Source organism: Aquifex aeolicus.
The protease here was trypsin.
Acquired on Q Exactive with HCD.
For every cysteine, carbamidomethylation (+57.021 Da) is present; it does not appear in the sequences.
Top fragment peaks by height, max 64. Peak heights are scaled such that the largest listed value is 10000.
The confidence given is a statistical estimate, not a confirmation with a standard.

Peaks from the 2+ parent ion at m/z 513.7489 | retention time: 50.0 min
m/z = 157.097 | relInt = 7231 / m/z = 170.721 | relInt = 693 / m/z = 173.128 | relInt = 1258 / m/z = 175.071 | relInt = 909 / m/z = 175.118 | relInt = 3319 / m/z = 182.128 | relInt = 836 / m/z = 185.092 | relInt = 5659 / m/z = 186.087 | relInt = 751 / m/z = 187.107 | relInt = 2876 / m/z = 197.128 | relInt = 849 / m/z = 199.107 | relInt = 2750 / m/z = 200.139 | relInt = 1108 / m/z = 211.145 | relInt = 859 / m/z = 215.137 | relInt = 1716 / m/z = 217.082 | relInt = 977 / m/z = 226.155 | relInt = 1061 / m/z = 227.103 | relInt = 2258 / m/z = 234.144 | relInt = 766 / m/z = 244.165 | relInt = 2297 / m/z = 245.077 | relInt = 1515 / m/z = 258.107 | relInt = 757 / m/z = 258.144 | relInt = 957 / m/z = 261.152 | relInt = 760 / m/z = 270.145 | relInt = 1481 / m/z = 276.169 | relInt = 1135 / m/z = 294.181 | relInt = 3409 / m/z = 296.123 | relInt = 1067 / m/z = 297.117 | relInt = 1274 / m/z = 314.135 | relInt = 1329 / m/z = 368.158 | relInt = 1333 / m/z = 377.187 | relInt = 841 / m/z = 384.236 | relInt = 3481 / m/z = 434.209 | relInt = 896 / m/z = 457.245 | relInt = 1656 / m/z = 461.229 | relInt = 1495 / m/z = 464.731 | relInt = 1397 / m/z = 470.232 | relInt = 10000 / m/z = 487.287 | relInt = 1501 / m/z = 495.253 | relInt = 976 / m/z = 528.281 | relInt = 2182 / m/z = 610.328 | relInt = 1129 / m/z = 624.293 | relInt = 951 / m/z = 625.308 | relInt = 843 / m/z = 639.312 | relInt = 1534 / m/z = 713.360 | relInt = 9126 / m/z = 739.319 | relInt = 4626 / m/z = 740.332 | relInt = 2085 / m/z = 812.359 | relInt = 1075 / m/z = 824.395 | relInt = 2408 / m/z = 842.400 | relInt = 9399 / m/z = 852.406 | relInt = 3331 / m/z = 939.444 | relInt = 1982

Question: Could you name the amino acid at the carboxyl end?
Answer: Lysine [K].

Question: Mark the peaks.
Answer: y8 2+ at 470.232; y7 at 842.400; y6 at 713.360; a2 at 157.097; b2 at 185.092; y2 at 294.181; internal PE-CO at 199.107; y7-H2O at 824.395; internal PE at 227.103; y4 at 528.281; y3 at 457.245; y5-NH3 at 639.312; y8-H2O 2+ at 461.229; b3 at 314.135; y2-H2O at 276.169; b3-H2O at 296.123; internal GQ at 186.087

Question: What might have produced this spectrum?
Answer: SPEGQAYFK [0.99]

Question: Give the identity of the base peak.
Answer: m/z 470.232 is due to y8 2+, that is, the last 8 residues (PEGQAYFK), charge 2+.

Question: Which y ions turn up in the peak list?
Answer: y2, y3, y4, y6, y7 and y8.

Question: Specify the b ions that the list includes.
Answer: b2 and b3.

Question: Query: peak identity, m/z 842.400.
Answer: Peak m/z 842.400 -> y7: the last 7 residues (EGQAYFK), charge 1+.